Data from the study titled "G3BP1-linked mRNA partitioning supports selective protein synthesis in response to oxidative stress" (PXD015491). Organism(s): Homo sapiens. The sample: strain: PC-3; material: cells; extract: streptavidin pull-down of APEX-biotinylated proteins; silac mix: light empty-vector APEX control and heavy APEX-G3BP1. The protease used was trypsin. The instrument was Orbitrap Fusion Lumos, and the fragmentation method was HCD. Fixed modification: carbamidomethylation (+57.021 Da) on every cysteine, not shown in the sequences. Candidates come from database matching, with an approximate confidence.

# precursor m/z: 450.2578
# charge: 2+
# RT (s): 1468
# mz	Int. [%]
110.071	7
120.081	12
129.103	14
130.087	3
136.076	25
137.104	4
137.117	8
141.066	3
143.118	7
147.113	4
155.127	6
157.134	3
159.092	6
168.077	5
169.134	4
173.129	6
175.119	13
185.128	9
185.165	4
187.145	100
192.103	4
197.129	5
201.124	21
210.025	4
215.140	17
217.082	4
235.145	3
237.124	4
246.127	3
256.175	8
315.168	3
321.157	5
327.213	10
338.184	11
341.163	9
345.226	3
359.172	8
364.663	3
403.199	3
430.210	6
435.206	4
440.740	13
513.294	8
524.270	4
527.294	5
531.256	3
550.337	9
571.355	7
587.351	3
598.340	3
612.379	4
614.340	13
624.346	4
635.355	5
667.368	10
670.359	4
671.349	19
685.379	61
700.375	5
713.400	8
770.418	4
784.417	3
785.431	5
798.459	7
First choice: TLATWATK[Label:13C(6)15N(2)] (prob. 99%)
Modifications: a heavy SILAC label on K8
Molecular formula: C35[13C]6H66N8[15N]2O12
Theoretical neutral mass: 898.5004 Da
Cleavages seen: 7 of 7
From protein: Importin subunit beta-1 (KPNB1, Q14974)
Protein's organism: Homo sapiens
Neutral mass: 898.501 Da
Order taken from the database: none
Fragment ions: 187.145 = a2, 685.379 = y6, 215.140 = b2, 614.340 = y5, 327.213 = y3, 667.368 = y6-H2O, 185.128 = internal-LA, 341.163 = internal-ATW-H2O, 513.294 = y4, 256.175 = y2, 137.117 = y1-H2O, 359.172 = internal-ATW, 798.459 = y7, 155.127 = y1, 159.092 = immonium W, 430.210 = internal-ATWA, 197.129 = b2-H2O, 157.134 = internal-LA-CO